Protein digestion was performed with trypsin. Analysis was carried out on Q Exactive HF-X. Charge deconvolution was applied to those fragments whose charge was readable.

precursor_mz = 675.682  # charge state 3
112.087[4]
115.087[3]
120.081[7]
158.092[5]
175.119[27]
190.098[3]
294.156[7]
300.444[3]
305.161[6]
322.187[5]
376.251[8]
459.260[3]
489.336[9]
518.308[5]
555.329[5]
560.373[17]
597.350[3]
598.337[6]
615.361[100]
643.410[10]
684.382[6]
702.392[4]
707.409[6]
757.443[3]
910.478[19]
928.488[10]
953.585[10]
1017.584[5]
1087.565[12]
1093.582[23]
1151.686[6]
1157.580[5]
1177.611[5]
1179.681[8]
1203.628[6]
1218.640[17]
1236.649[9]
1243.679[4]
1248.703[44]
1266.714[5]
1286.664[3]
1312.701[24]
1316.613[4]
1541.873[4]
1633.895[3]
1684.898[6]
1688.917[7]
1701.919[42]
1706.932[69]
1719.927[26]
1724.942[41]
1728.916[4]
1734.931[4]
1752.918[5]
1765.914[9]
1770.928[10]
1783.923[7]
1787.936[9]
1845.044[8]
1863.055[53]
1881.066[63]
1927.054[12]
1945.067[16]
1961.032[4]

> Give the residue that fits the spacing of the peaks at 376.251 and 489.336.
It works out to 113.085, which fits leucine or isoleucine (L/I) (residue mass 113.084).

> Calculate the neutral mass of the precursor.
Computed: 2024.024 Da. Method: (m/z − 1.00728) × 3.

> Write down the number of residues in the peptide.
Residue count: 15.

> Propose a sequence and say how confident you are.
(+304.21)-ALAM(+15.99)PGRPES(+79.97)PPVFR [0.99]

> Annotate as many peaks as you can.
112.087 is imm. R-NH3; 120.081 is imm. F; 158.092 is y1-NH3; 175.119 is y1; 305.161 is y2-NH3; 322.187 is y2; 376.251 is b1; 489.336 is b2; 518.308 is y4; 560.373 is b3; 598.337 is y5-NH3; 615.361 is y5; 643.410 is b4-CH4SO; 684.382 is y6-H3PO4; 707.409 is b4; 910.478 is y8-H3PO4; 953.585 is b7-CH4SO; 1017.584 is b7; 1179.681 is b9-CH4SO; 1243.679 is b9; 1312.701 is b10-H3PO4

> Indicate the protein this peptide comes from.
KN motif and ankyrin repeat domain-containing protein 2 (KANK2, Q63ZY3), residues 366 to 380.

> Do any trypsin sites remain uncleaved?
No missed cleavages.

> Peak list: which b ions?
b1, b2, b3, b4, b7 and b9.

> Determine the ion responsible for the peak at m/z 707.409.
m/z 707.409 corresponds to b4, i.e. the first 4 residues (ALAM), charge 1+.